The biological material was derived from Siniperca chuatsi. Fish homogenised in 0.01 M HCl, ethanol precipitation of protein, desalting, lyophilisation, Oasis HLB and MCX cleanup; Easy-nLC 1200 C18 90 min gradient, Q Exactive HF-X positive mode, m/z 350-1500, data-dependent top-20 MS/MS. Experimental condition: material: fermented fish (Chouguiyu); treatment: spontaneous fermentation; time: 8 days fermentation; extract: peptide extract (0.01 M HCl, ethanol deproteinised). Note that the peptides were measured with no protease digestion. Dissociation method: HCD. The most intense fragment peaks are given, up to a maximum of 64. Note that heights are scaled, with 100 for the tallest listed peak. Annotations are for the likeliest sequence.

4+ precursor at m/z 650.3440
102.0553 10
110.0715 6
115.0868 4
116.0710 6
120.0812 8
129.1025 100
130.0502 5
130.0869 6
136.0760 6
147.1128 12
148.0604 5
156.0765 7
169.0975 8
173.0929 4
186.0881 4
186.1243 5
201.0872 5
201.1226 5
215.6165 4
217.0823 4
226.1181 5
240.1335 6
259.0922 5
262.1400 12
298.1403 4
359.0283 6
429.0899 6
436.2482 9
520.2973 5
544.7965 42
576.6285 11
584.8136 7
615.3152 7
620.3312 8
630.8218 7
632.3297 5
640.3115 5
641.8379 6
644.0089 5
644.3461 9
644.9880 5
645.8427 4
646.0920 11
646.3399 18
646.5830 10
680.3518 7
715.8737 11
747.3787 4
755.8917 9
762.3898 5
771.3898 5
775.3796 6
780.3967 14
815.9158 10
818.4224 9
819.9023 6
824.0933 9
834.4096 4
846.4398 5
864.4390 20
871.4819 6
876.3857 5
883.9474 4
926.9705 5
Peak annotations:
m/z 147.1128: y1+ +K
m/z 262.1400: y2+ +D
m/z 544.7965: y8++
m/z 630.8218: y10++ +GD
m/z 680.3518: y11++ +V
m/z 715.8737: y12++ +A
m/z 780.3967: y13++ +E
m/z 815.9158: y14++ +A
m/z 864.4390: y15++ +P
m/z 576.6285: y15+++
m/z 824.0933: y21+++
m/z 129.1025: b2++ +KK
m/z 871.4819: b7+
m/z 436.2482: b7++
m/z 520.2973: b9++ +PA
m/z 584.8136: b10++ +E
m/z 620.3312: b11++ +A
m/z 755.8917: b14++ +VGD
m/z 130.0869: y1-NH3+
m/z 771.3898: y13-H2O++
m/z 747.3787: b14-NH3++
m/z 645.8427: prec-H2O++++
m/z 646.0920: prec-NH3++++
m/z 169.0975: int PA
m/z 173.0929: int AE-CO
m/z 201.0872: int AE
m/z 259.0922: int EE
m/z 298.1403: int EPA
m/z 102.0553: immonium E
m/z 646.3399: prec-NH3++++ M+1
Sequence: KKEVKEEPAEAVGDWRKNIEDK 99%
PTMs: none
Explained intensity: 66%
Bond coverage: 11 of 21
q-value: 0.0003
Protein match: Troponin I (B9VJM2)
Protein positions: 140-161
Measured neutral mass: 2597.347 Da